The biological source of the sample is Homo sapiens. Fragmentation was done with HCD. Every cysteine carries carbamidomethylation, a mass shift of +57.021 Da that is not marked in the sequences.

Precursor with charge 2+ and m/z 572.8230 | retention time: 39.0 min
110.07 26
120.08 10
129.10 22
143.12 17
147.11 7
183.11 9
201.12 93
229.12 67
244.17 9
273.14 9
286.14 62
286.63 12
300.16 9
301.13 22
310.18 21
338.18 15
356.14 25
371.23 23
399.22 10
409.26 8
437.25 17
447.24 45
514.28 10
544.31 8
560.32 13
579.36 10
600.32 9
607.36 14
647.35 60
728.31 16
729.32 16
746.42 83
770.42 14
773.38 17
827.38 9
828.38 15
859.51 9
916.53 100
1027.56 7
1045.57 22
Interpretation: VEGIVSLHYK, 99%
Modified residues: none | Chemical formula: C53H85N13O15 | Calculated mass: 1143.6288 Da | Precursor error: +2.3 ppm | Backbone bonds with an ion: 9 of 9 | From protein: Polyunsaturated fatty acid lipoxygenase ALOX15 (ALOX15, P16050)
Annotated peaks: 110.07 = imm(H), 129.10 = y1-H2O, 147.11 = y1, 201.12 = a2, 229.12 = b2, 273.14 = HY-CO internal, 286.14 = b3, 300.16 = EGI internal, 301.13 = HY internal, 310.18 = y2, 338.18 = SLH internal, 371.23 = a4, 399.22 = b4, 437.25 = VSLH internal, 447.24 = y3, 514.28 = y9-H2O²⁺, 560.32 = y4, 647.35 = y5, 746.42 = y6, 859.51 = y7, 916.53 = y8, 1027.56 = y9-H2O, 1045.57 = y9